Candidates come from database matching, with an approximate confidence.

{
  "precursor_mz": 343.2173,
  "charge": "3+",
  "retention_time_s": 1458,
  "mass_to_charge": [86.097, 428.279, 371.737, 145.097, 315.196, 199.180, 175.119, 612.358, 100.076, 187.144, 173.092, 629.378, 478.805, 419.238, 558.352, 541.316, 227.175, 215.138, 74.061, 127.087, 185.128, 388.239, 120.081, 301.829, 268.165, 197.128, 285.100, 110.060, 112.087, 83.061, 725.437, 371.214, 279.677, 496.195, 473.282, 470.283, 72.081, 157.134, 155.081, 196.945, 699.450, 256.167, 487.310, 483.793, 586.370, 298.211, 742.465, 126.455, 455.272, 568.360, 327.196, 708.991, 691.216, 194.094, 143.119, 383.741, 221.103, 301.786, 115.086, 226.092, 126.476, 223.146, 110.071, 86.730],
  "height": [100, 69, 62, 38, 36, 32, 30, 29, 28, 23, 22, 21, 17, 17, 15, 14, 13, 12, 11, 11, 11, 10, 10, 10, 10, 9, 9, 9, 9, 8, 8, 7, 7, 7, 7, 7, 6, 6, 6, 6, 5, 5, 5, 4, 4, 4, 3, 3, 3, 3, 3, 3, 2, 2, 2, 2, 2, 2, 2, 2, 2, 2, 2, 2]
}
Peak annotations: 86.097 [imm(L/I)], 428.279 [y8^2], 371.737 [y7^2], 145.097 [a2], 315.196 [y6^2], 199.180 [int. LL-CO], 175.119 [y1], 612.358 [y6-NH3], 187.144 [int. TL-CO], 173.092 [b2], 629.378 [y6], 478.805 [y9^2], 558.352 [y5], 541.316 [y5-NH3], 227.175 [int. LL], 215.138 [int. TL], 74.061 [imm(T)], 185.128 [int. LA], 388.239 [y3], 268.165 [b3-H2O], 197.128 [int. TL-H2O], 112.087 [imm(R-NH3)], 725.437 [y7-NH3], 371.214 [y3-NH3], 279.677 [y5^2], 470.283 [y4-NH3], 72.081 [imm(V)], 157.134 [int. LA-CO], 155.081 [b2-H2O], 256.167 [int. LAA], 487.310 [y4], 298.211 [int. LLA], 742.465 [y7]
Proposed peptides:
#1 ATLLAAVGRR | 99%
PTMs: none
Monoisotopic mass: 1026.6298 Da
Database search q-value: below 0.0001
Protein match: Methyltransferase domain-containing protein (SMACR_01627, A0A8S9A0M5)
Position in protein: 165-174
Species: Sordaria macrospora
Neutral mass: 1026.630 Da

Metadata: This one is from Sordaria macrospora. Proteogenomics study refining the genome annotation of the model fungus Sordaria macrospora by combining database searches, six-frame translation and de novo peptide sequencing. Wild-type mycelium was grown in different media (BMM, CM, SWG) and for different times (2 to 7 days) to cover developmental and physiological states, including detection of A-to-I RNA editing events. Proteins were cut into peptides with trypsin.